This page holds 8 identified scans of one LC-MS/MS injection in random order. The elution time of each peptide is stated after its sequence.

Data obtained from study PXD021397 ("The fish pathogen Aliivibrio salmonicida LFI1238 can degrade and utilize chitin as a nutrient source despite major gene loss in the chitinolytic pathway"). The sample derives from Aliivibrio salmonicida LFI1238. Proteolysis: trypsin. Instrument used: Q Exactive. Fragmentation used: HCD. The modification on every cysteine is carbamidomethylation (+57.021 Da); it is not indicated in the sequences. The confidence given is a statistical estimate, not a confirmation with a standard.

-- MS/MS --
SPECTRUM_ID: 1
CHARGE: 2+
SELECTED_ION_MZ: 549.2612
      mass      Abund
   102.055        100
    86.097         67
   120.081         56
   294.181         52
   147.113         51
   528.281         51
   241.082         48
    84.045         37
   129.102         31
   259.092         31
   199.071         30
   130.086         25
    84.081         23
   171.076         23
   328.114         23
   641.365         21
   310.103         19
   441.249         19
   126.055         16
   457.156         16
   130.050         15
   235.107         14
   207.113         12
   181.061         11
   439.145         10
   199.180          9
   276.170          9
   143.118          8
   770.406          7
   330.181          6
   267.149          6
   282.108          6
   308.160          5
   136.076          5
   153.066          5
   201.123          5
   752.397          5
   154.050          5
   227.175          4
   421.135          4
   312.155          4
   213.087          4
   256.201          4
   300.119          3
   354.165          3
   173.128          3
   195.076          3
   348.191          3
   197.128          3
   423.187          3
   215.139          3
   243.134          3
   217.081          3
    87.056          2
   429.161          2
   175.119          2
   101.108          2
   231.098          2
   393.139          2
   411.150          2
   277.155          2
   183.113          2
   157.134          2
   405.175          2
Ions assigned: 147.11 = y1, 294.18 = y2, 441.25 = y3, 528.28 = y4, 641.37 = y5, 770.41 = y6, 199.07 = b2, 328.11 = b3, 457.16 = b4, 129.10 = y1-H2O, 130.09 = y1-NH3, 276.17 = y2-H2O, 277.16 = y2-NH3, 752.40 = y6-H2O, 181.06 = b2-H2O, 310.10 = b3-H2O, 439.15 = b4-H2O, 84.05 = a1, 171.08 = a2, 300.12 = a3, 429.16 = a4, 173.13 = int LS-CO, 183.11 = int LS-H2O, 201.12 = int LS, 207.11 = int SF-CO, 215.14 = int EL-CO, 217.08 = int SE, 231.10 = int EE-CO, 235.11 = int SF, 241.08 = int EE-H2O, 243.13 = int EL, 259.09 = int EE, 330.18 = int LSF-H2O, 348.19 = int LSF, 84.08 = imm. K-NH3, 86.10 = imm. L/I, 101.11 = imm. K, 102.06 = imm. E, 120.08 = imm. F
Rank 1: [Gln->pyro-Glu]-QSEELSFFK [0.99]
Eluted at 50.6 min

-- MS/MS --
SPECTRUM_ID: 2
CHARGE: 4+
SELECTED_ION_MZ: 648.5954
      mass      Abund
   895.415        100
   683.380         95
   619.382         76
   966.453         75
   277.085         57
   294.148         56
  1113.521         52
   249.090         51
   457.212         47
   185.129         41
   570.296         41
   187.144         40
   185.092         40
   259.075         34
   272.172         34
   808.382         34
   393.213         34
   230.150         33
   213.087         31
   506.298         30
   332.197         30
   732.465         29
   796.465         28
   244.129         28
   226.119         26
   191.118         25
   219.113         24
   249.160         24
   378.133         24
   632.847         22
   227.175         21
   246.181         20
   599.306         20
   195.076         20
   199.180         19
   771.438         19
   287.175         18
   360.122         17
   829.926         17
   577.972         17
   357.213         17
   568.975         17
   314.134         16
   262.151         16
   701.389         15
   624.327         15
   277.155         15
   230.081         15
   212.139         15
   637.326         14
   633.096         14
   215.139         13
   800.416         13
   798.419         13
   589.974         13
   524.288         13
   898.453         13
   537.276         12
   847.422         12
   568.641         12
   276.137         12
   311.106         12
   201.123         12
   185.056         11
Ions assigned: 294.15 = y2, 457.21 = y3, 570.30 = y4, 683.38 = y5, 796.47 = y6, 524.29 = y8^2+, 624.33 = y10^2+, 277.09 = b2, 378.13 = b3, 847.42 = b7, 829.93 = b14^2+, 898.45 = b15^2+, 599.31 = b15^3+, 230.15 = y2-CH4SO, 276.14 = y2-H2O, 393.21 = y3-CH4SO, 506.30 = y4-CH4SO, 619.38 = y5-CH4SO, 732.47 = y6-CH4SO, 800.42 = y13-NH3^2+, 213.09 = b2-CH4SO, 259.08 = b2-H2O, 314.13 = b3-CH4SO, 360.12 = b3-H2O, 249.09 = a2, 357.21 = int IDK, 537.28 = int ILYM[Oxidation]
Rank 1: M[Oxidation]ETIDKIKQQIAENHIILYM[Oxidation]K [0.99]
Eluted at 33.0 min

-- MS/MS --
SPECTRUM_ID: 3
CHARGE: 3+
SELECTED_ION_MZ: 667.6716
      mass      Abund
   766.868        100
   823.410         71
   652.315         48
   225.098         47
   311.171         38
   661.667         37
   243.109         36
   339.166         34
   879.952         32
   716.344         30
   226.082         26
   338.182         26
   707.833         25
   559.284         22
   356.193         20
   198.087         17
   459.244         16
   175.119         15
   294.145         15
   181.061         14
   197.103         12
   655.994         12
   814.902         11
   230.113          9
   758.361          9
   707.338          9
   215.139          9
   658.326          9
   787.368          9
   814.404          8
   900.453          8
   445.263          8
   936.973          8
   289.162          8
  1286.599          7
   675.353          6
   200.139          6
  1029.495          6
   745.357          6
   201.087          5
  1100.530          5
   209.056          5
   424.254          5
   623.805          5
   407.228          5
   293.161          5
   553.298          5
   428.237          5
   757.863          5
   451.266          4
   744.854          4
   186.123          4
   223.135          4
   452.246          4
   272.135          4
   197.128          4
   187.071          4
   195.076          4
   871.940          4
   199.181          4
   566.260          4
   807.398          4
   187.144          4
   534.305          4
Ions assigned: 175.12 = y1, 289.16 = y2, 445.26 = y3, 223.14 = y3^2+, 675.35 = y5, 338.18 = y5^2+, 459.24 = y7^2+, 559.28 = y9^2+, 623.81 = y10^2+, 652.32 = y11^2+, 716.34 = y12^2+, 766.87 = y13^2+, 823.41 = y14^2+, 879.95 = y15^2+, 936.97 = y16^2+, 243.11 = b2, 356.19 = b3, 272.14 = y2-NH3, 428.24 = y3-NH3, 658.33 = y5-NH3, 787.37 = y6-NH3, 900.45 = y7-NH3, 1029.50 = y8-NH3, 1100.53 = y9-NH3, 1286.60 = y11-NH3, 707.34 = y12-H2O^2+, 707.83 = y12-NH3^2+, 757.86 = y13-H2O^2+, 758.36 = y13-NH3^2+, 814.40 = y14-H2O^2+, 814.90 = y14-NH3^2+, 225.10 = b2-H2O, 226.08 = b2-NH3, 339.17 = b3-NH3, 451.27 = b4-H2O, 452.25 = b4-NH3, 553.30 = b5-NH3, 661.67 = parent-H2O^3+, 187.07 = int GE, 187.14 = int LT-CO, 197.13 = int LT-H2O, 201.09 = int EA, 215.14 = int LT, 230.11 = int TQ
Rank 1: QNILTQGEAELETERNR [0.99]
Eluted at 28.6 min

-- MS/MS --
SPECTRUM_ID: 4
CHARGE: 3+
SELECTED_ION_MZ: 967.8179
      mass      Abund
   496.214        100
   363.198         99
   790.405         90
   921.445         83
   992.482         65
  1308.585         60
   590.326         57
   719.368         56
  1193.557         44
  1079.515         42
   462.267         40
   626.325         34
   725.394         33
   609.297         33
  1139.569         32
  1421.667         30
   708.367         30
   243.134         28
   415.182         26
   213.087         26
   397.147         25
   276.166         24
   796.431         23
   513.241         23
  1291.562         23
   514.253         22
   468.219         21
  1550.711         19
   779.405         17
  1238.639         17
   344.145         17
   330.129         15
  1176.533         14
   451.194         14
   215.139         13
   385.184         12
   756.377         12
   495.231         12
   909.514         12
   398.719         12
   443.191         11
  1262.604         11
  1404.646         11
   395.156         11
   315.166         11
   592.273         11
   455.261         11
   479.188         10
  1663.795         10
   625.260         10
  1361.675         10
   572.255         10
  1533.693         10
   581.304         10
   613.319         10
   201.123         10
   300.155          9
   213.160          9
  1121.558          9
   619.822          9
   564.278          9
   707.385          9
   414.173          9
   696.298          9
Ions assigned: 276.17 = y2, 363.20 = y3, 462.27 = y4, 590.33 = y5, 719.37 = y6, 790.41 = y7, 921.45 = y8, 992.48 = y9, 1079.52 = y10, 1193.56 = y11, 1308.59 = y12, 1421.67 = y13, 1550.71 = y14, 1663.80 = y15, 414.17 = b4, 513.24 = b5, 626.33 = b6, 725.39 = b7, 796.43 = b8, 909.51 = b9, 1139.57 = b11, 1238.64 = b12, 1176.53 = y11-NH3, 1291.56 = y12-NH3, 1404.65 = y13-NH3, 1533.69 = y14-NH3, 397.15 = b4-NH3, 495.23 = b5-H2O, 496.21 = b5-NH3, 609.30 = b6-NH3, 707.39 = b7-H2O, 708.37 = b7-NH3, 779.41 = b8-NH3, 1121.56 = b11-H2O, 213.16 = int VI, 215.14 = int LE-CO, 243.13 = int LE, 300.16 = int ALD, 315.17 = int QVS, 330.13 = int DDV, 344.15 = int LDD, 385.18 = int GNNV, 415.18 = int ALDD
Rank 1: QGNNVIVALDDVLELDNSAMAEQVSTR [0.99]
Eluted at 66.7 min

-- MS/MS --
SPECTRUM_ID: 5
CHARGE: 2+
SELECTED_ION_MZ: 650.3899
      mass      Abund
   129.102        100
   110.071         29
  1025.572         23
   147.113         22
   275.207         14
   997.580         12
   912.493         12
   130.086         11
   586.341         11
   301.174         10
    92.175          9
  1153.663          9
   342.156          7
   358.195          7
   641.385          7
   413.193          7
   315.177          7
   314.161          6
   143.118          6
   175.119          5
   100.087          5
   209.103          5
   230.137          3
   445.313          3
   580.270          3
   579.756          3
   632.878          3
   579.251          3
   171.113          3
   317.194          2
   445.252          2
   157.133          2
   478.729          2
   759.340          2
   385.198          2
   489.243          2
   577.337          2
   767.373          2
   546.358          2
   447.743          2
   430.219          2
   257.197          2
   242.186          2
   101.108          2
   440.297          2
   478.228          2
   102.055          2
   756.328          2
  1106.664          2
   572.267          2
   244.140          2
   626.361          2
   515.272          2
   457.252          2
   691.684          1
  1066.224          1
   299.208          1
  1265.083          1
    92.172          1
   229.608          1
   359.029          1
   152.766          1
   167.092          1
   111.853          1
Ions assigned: 147.11 = y1, 275.21 = y2, 445.31 = y4, 546.36 = y5, 171.11 = b2, 440.30 = b4, 626.36 = b6, 912.49 = b9, 1025.57 = b10, 1153.66 = b11, 577.34 = b11^2+, 129.10 = y1-H2O, 130.09 = y1-NH3, 257.20 = y2-H2O, 447.74 = b9-H2O^2+, 143.12 = a2, 997.58 = a10, 641.39 = parent-H2O^2+, 299.21 = int GLK, 101.11 = imm. K, 102.06 = imm. E
Rank 1: GLLRGEQTGLKK [0.99]
Eluted at 13.9 min

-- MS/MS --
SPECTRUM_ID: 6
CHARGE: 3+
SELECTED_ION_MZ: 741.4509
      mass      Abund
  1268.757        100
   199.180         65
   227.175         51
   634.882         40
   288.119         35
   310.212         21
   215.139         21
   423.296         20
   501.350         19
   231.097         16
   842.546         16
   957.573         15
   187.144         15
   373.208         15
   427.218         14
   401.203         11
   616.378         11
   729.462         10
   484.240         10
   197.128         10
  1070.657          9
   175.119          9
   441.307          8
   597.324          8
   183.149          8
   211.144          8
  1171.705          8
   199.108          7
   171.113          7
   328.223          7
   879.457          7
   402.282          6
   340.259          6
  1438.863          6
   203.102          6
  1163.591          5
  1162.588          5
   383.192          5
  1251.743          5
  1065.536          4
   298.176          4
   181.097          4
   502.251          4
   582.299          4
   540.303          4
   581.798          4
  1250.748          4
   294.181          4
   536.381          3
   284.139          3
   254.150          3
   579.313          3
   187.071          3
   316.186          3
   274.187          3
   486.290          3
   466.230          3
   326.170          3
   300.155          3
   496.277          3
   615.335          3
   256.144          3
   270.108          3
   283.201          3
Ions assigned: 175.12 = y1, 274.19 = y2, 402.28 = y3, 501.35 = y4, 616.38 = y5, 729.46 = y6, 842.55 = y7, 957.57 = y8, 1070.66 = y9, 1171.71 = y10, 1268.76 = y11, 634.88 = y11^2+, 1438.86 = y13, 227.18 = b2, 340.26 = b3, 441.31 = b4, 1250.75 = y11-H2O, 423.30 = b4-H2O, 536.38 = b5-H2O, 199.18 = a2, 171.11 = int GI, 181.10 = int PT-H2O, 183.15 = int IP-CO, 187.07 = int EG, 187.14 = int IT-CO, 197.13 = int IT-H2O, 199.11 = int PT, 203.10 = int TE-CO, 211.14 = int IP, 215.14 = int IT, 231.10 = int TE, 270.11 = int TEG-H2O, 288.12 = int TEG, 298.18 = int TIT-H2O, 300.16 = int EGI, 310.21 = int IIT-H2O, 316.19 = int TIT, 328.22 = int IIT, 401.20 = int ITEG, 427.22 = int PTLD, 540.30 = int PTLDL, 1251.74 = y11-H2O isotope
Rank 1: LIITITEGIPTLDLLDVKVR [0.99]
Eluted at 62.3 min

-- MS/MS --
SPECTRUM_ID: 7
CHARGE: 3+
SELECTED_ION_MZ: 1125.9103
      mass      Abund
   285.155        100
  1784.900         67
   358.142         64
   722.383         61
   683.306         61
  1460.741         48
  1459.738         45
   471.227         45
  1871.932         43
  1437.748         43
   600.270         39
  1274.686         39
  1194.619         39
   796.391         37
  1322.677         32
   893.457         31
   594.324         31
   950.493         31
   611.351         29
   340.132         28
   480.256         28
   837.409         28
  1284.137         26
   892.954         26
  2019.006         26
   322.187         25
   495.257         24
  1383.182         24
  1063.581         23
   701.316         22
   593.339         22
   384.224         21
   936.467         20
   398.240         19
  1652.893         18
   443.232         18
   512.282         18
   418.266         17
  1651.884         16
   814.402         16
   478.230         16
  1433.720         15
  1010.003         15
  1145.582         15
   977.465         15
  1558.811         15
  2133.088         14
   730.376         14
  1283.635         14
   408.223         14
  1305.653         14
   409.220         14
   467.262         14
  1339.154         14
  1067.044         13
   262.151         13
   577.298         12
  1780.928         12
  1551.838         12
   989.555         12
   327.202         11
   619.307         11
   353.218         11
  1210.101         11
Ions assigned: 262.15 = y2, 409.22 = y3, 480.26 = y4, 593.34 = y5, 722.38 = y6, 837.41 = y7, 950.49 = y8, 1063.58 = y9, 1194.62 = y10, 1322.68 = y11, 1459.74 = y12, 730.38 = y12^2+, 1558.81 = y13, 1784.90 = y15, 892.95 = y15^2+, 1871.93 = y16, 936.47 = y16^2+, 2019.01 = y17, 1010.00 = y17^2+, 1145.58 = y20^2+, 1210.10 = y21^2+, 1283.64 = y22^2+, 1383.18 = y24^2+, 285.16 = b3, 398.24 = b4, 512.28 = b5, 611.35 = b6, 1305.65 = y11-NH3, 1339.15 = y23-NH3^2+, 495.26 = b5-NH3, 594.32 = b6-NH3, 327.20 = int LNV, 384.22 = int GLNV, 893.46 = y15^2+ isotope, 1284.14 = y22^2+ isotope, 1460.74 = y12 isotope
Rank 1: NIGLNVAQFESALFSPEVHQMLLDEIAFSR [0.99]
Eluted at 72.5 min

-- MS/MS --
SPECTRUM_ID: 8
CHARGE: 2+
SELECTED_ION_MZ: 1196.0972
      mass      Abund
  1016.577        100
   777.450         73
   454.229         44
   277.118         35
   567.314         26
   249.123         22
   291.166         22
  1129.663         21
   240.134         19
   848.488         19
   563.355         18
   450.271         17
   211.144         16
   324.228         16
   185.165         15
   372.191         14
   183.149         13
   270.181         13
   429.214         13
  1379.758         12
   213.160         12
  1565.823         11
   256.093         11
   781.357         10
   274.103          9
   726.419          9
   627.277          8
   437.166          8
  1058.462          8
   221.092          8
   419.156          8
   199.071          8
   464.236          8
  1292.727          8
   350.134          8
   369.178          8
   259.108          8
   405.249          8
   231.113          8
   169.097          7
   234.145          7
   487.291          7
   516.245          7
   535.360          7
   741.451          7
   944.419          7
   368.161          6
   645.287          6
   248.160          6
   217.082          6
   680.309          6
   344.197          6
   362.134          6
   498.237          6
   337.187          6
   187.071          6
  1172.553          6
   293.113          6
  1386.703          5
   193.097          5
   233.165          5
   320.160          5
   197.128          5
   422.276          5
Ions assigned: 234.15 = y2, 291.17 = y3, 454.23 = y4, 567.31 = y5, 777.45 = y7, 848.49 = y8, 1016.58 = y10, 1129.66 = y11, 1292.73 = y12, 1379.76 = y13, 1565.82 = y15, 277.12 = b2, 259.11 = b2-H2O, 372.19 = b3-H2O, 429.21 = b4-H2O, 516.25 = b5-H2O, 645.29 = b6-H2O, 249.12 = a2, 169.10 = int PA, 183.15 = int LP-CO, 187.07 = int GE, 193.10 = int YG-CO, 199.07 = int SE-H2O, 211.14 = int LP, 217.08 = int SE, 221.09 = int YG, 240.13 = int PAA, 256.09 = int GSE-H2O, 274.10 = int GSE, 293.11 = int EY, 324.23 = int PII, 337.19 = int PAAP, 350.13 = int EYG, 437.17 = int GSEY, 450.27 = int PAAPI, 487.29 = int PIIY, 563.36 = int PAAPII
Rank 1: EFIGSEYGESYLPAAPIIYGSK [0.99]
Eluted at 54.2 min